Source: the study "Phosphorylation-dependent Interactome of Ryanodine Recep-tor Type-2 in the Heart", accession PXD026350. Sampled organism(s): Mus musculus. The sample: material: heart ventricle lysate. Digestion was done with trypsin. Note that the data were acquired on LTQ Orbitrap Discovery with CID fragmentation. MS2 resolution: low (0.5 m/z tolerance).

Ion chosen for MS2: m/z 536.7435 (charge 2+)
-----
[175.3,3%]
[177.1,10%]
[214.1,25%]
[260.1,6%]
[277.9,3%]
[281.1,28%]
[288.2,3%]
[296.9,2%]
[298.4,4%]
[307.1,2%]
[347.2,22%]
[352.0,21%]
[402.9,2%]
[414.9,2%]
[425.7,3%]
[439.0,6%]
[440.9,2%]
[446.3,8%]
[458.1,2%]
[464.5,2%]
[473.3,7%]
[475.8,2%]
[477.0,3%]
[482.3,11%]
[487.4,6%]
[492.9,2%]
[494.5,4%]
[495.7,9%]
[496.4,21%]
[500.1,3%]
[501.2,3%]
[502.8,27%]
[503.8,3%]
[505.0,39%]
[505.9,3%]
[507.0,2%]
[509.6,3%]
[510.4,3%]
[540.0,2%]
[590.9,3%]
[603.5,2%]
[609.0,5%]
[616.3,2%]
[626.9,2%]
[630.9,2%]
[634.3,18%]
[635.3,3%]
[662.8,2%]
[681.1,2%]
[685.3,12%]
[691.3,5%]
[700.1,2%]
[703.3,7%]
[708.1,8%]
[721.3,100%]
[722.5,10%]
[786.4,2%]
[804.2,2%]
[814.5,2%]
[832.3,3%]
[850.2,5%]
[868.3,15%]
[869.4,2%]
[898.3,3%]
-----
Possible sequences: {"[+57.0215]-FM[+15.9949]STSVGDR": "good"}
Formula: C43H69N13O17S
Monoisotopic mass: 1071.4655 Da
Intensity explained: 44%
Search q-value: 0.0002
Residues whose order the peaks leave open: G7-D8
Peak identities:
177.1 a1
347.2 y3
352.0 b2
439.0 b3
446.3 y4
540.0 b4
634.3 y6
635.3 y6 isotope
703.3 y7-H2O
721.3 y7
722.5 y7 isotope
850.2 y8-H2O
868.3 y8
869.4 y8 isotope
898.3 b8